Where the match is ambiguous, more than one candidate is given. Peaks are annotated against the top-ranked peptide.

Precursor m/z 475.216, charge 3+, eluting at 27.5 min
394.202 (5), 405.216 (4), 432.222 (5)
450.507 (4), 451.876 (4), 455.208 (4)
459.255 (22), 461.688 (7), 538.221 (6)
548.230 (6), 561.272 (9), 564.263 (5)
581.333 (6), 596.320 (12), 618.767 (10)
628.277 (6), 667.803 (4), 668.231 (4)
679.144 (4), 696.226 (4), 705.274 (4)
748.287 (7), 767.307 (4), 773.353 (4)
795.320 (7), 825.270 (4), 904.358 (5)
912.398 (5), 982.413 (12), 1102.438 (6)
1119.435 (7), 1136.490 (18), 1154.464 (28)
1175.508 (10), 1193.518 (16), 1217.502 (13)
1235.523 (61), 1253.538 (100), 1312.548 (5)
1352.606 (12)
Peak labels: none made
Top hit: unknown
Neutral mass: 1422.626 Da

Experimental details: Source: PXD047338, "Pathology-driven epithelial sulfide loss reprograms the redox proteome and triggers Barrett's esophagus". Sample species: Homo sapiens. The study examines protein persulfidation and total proteome changes in esophageal epithelium across healthy squamous, reflux-exposed (GERD) and metaplastic (Barrett's esophagus) tissue from patients. Experimental models altering hydrogen sulfide levels are also used. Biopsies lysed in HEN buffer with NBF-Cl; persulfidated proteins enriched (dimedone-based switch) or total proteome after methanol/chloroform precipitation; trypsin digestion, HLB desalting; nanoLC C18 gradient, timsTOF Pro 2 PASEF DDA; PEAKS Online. Experimental condition: material: esophageal biopsy. Protein digestion was performed with trypsin. The instrument in this experiment was timsTOF Pro 2.